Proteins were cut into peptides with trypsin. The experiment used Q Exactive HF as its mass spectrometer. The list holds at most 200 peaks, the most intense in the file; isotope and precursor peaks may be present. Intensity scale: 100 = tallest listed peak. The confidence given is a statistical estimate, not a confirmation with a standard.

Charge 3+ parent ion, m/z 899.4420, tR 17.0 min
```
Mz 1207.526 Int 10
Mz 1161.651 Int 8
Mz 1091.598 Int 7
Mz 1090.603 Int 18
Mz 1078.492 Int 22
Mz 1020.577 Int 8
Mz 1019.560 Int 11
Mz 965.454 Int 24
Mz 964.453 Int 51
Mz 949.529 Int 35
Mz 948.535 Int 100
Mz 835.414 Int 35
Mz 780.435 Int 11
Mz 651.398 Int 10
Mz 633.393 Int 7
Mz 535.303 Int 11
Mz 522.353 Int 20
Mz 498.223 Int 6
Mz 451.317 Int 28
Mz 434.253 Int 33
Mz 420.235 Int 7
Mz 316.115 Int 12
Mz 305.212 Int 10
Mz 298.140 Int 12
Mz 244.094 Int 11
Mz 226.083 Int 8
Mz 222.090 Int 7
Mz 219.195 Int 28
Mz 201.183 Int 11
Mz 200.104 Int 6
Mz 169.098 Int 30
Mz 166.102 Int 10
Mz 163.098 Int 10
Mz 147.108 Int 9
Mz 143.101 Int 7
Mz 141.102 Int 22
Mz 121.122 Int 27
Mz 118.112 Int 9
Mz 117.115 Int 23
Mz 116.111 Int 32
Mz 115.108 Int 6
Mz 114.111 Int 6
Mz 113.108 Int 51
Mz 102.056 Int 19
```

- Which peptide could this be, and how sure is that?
  [iTRAQ8plex]-ETGDGAENEEGAAAAAPAEEAK[iTRAQ8plex]
Probability correct: 99%

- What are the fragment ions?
  - y1+, 451.317
- y2+, 522.353
- y3+, 651.398
- y4+, 780.435
- y6+, 948.535
- y7+, 1019.560
- y8+, 1090.603
- y9+, 1161.651
- b1+, 434.253
- b2+, 535.303
- b6+, 835.414
- b7+, 964.453
- b8+, 1078.492
- b9+, 1207.526
- y3-H2O+, 633.393
- internal AP-CO, 141.102
- internal AP, 169.098
- internal GAA, 200.104
- internal EN-H2O, 226.083
- internal EN, 244.094
- internal PAE, 298.140
- internal EEG, 316.115
- imm(E), 102.056
- intact tag, 305.212
- tag reporter, 113.108
- tag reporter, 114.111
- tag reporter, 115.108
- tag reporter, 116.111
- tag reporter, 117.115
- tag reporter, 118.112
- tag reporter, 121.122
- y6+ iso1, 949.529
- b7+ iso1, 965.454
- y8+ iso1, 1091.598